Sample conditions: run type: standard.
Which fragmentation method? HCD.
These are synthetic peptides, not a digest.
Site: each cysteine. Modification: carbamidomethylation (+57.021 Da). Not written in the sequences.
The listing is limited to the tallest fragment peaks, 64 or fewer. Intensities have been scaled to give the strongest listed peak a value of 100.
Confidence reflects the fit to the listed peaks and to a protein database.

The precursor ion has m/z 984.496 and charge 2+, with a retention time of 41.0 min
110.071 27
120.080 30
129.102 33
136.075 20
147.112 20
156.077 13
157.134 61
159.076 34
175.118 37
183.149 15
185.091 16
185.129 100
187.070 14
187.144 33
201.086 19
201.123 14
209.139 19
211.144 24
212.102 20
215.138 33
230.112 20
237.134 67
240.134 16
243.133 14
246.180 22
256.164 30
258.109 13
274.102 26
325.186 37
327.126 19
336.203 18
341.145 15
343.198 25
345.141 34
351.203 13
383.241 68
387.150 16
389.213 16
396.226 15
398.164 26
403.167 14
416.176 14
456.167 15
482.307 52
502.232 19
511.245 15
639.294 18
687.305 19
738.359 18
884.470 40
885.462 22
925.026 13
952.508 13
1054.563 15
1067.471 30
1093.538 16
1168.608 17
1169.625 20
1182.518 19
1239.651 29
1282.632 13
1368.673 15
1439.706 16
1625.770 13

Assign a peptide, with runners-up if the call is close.
ALASADAEANAVCEIVHVK (0.99)

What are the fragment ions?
[(185.129, "b2"), (383.241, "y3"), (157.134, "a2"), (482.307, "y4"), (884.470, "y7"), (325.186, "b4-H2O"), (345.141, "int ASAD"), (129.102, "y1-H2O"), (256.164, "b3"), (1239.651, "y11"), (110.071, "imm(H)"), (274.102, "int SAD"), (343.198, "b4"), (246.180, "y2"), (230.112, "int ASA"), (212.102, "int ASA-H2O"), (147.112, "y1"), (502.232, "int VCEI"), (336.203, "int VHV"), (1168.608, "y10"), (387.150, "int ADAE"), (1439.706, "y13"), (396.226, "b5-H2O"), (511.245, "b6-H2O"), (1368.673, "y12"), (1054.563, "y9"), (258.109, "int ADA"), (1625.770, "y15")]

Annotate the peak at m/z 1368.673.
The ion at m/z 1368.673 is y12, corresponding to the last 12 residues (EANAVCEIVHVK), charge 1+.